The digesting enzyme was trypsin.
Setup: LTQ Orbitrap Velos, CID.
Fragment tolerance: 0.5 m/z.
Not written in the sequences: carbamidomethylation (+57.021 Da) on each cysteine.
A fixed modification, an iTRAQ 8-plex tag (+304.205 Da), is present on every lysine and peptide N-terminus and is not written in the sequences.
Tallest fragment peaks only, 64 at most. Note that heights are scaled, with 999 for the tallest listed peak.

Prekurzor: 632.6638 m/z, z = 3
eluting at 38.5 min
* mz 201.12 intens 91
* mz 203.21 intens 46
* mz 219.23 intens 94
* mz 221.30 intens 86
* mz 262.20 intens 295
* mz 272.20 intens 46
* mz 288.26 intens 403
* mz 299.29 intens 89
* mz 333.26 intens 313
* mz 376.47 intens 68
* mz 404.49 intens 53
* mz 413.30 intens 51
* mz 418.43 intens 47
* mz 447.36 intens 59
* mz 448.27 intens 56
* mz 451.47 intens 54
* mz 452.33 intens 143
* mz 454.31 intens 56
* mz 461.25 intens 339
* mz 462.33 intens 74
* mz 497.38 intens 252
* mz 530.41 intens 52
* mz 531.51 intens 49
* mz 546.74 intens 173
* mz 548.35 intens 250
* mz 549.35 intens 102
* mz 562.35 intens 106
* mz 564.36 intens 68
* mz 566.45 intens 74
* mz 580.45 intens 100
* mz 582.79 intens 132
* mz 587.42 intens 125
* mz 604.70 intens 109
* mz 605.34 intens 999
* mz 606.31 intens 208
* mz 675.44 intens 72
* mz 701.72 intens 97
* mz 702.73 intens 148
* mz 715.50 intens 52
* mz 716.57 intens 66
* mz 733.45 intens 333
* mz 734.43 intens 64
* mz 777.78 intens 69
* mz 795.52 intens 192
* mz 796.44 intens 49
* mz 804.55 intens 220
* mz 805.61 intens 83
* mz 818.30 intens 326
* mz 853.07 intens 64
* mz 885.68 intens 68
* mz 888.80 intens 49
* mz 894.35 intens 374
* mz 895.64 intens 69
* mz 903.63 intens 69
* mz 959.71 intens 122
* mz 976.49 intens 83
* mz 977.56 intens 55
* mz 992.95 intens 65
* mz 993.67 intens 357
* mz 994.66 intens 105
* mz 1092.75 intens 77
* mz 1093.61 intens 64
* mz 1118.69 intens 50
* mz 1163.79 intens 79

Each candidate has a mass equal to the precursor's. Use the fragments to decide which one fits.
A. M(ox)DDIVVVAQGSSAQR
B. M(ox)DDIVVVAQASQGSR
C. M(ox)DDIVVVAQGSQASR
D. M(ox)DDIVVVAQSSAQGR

Which one? C, M(ox)DDIVVVAQGSQASR. Count the b and y ions that match: 12 for A, 12 for B, 14 for C and 10 for D.

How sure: 99%
Assignments:
| m/z | ion |
|---|---|
| 262.20 | y2 |
| 333.26 | y3 |
| 452.33 | b1 or y9 2+ |
| 461.25 | y4 |
| 462.33 | y4 iso1 |
| 497.38 | b6 2+ |
| 530.41 | y5-H2O |
| 546.74 | b7 2+ |
| 548.35 | y5 |
| 582.79 | b8 2+ |
| 587.42 | y6-H2O |
| 605.34 | y6 |
| 606.31 | y6 iso1 |
| 733.45 | y7 |
| 734.43 | y7 iso1 |
| 795.52 | b4 |
| 796.44 | b4 iso1 |
| 804.55 | y8 |
| 805.61 | y8 iso1 |
| 818.30 | b13 2+ |
| 894.35 | b5 |
| 903.63 | y9 |
| 993.67 | b6 |
| 994.66 | b6 iso1 |
| 1092.75 | b7 |
| 1093.61 | b7 iso1 |
| 1163.79 | b8 |